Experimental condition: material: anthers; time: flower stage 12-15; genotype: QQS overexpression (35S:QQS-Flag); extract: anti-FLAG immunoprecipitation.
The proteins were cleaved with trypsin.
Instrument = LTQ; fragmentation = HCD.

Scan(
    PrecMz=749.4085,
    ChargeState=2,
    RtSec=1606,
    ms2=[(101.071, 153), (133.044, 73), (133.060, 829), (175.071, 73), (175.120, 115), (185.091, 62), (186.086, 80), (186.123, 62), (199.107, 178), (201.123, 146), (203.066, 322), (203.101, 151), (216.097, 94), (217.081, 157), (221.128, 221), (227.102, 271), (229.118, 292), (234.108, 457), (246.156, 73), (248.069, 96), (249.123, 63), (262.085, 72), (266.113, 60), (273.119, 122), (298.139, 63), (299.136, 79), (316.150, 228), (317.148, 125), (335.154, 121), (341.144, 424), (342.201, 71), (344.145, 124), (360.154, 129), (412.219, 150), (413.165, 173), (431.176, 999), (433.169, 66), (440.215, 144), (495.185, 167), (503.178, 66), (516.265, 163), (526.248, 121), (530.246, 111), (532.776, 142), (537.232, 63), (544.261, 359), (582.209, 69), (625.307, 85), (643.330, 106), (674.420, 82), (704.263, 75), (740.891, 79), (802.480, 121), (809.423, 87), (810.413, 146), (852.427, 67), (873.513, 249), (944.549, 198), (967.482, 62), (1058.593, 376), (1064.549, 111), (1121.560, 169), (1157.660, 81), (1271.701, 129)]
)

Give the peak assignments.
y1 +R = 175.120 | y2 +A = 246.156 | y6 = 674.420 | y7 +Q = 802.480 | y8 +A = 873.513 | y9 +A = 944.549 | y10 +N = 1058.593 | y11 +V = 1157.660 | y12 +N = 1271.701 | b2 +PE = 227.102 | b3 +N = 341.144 | b4 +V = 440.215 | b5-NH3 = 537.232 | b11-H2O = 1121.560 | a2 = 199.107 | a4 = 412.219 | p-NH3^2 = 740.891 | imm(Q) = 101.071

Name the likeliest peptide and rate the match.
PENVNAAQTTLLAR [99%]

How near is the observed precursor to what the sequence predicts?
Compared with the calculated m/z (749.4046), the error amounts to +5.2 ppm.